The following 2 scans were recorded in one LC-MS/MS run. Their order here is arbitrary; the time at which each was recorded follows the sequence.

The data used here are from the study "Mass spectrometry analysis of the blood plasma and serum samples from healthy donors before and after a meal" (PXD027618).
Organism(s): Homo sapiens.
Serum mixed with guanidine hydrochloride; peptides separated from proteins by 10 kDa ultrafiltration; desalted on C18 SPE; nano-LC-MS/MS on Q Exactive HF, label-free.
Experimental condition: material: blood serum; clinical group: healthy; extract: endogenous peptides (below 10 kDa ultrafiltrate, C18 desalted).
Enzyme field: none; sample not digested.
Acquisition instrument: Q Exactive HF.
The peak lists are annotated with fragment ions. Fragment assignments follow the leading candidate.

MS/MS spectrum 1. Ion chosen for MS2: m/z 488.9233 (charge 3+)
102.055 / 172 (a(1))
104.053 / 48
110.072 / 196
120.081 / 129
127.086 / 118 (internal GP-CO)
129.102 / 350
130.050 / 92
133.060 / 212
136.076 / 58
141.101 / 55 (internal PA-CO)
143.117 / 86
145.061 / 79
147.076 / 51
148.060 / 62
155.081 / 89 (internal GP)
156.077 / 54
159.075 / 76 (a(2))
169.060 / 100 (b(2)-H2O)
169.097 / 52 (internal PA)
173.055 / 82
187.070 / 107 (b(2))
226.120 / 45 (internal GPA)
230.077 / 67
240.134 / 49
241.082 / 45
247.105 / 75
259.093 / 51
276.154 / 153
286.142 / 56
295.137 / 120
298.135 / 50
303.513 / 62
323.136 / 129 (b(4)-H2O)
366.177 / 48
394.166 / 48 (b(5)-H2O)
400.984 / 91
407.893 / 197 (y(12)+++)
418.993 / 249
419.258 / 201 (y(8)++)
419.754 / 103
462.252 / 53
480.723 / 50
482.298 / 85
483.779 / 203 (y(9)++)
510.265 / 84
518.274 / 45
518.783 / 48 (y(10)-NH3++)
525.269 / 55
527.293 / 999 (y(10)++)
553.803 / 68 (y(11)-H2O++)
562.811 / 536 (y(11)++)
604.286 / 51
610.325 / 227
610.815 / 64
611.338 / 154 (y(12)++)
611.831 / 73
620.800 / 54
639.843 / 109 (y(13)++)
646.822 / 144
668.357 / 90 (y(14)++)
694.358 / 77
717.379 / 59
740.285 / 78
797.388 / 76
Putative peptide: EGGPASEGAARPLPR
Conf.: 0.99
Eluted at 18.1 min

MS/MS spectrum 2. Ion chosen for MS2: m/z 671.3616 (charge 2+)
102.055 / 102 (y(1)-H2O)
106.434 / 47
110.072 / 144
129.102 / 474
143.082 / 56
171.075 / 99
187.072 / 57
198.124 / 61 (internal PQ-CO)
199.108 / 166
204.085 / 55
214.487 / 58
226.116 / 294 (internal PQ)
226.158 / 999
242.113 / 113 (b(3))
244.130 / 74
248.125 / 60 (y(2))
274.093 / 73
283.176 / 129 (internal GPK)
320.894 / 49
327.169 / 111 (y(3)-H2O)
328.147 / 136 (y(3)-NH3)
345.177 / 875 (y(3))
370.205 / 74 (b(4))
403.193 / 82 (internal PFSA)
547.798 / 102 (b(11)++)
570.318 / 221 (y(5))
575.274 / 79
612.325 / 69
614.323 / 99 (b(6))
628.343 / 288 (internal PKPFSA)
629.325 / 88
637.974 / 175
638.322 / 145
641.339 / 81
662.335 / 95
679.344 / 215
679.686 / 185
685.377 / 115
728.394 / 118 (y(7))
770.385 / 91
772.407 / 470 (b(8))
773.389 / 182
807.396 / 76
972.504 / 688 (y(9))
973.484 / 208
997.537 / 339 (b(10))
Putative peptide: SGPKPFSAPKPQT
Conf.: 0.99
Eluted at 19.2 min